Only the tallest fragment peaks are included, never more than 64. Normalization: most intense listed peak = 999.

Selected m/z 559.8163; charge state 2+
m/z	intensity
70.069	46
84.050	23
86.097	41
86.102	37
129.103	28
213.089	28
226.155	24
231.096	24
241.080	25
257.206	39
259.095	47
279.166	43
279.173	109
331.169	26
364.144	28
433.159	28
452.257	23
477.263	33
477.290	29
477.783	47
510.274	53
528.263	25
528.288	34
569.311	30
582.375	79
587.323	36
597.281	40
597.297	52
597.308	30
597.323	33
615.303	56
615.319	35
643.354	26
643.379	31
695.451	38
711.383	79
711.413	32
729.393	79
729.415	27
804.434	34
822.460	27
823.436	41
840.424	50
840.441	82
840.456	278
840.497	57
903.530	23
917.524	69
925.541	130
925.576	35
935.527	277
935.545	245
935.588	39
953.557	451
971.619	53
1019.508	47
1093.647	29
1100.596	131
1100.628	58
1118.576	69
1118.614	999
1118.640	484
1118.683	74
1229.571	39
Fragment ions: y2 279.17, b2 259.10, b4 528.29, b5 615.30, b7 840.46, b8 953.56, b2-H2O 241.08, b4-H2O 510.27, b5-H2O 597.30, b7-H2O 822.46, b7-NH3 823.44, b8-H2O 935.53, a2 231.10, a5 587.32, immonium L/I 86.10
First choice: EELRSPKLF
Match confidence: high
Modified residues: none
Elemental formula: C51H83N13O15
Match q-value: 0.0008
From protein: Serpin H1 (SERPINH1, P50454)
Protein positions: 374-382
Neutral mass: 1117.618 Da
Order taken from the database: L3-R4, P6-K7

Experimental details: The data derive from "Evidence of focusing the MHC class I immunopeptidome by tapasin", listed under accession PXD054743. The sample under study is from Homo sapiens. The study asks whether the peptide-editing chaperone tapasin focuses the MHC class I peptide repertoire toward high-affinity ligands. MHC class I peptides were eluted from 721.220 cells engineered to express tapasin and one of three closely related allomorphs: HLA-B*44:02 (tapasin dependent), HLA-B*44:05 (tapasin independent) or HLA-B*44:05 W147A (tapasin dependent). The peptides of each line were fractionated into pools and analysed by mass spectrometry. The sample: strain: LCL 721.220; material: B-lymphoblast cell line; genotype: HLA-B*44:02 with tapasin; extract: MHC class I immunoaffinity purified peptides, acid eluted; fraction: 8. The spectra come from peptides that were not subjected to protease digestion. Spectrometer: TripleTOF 5600.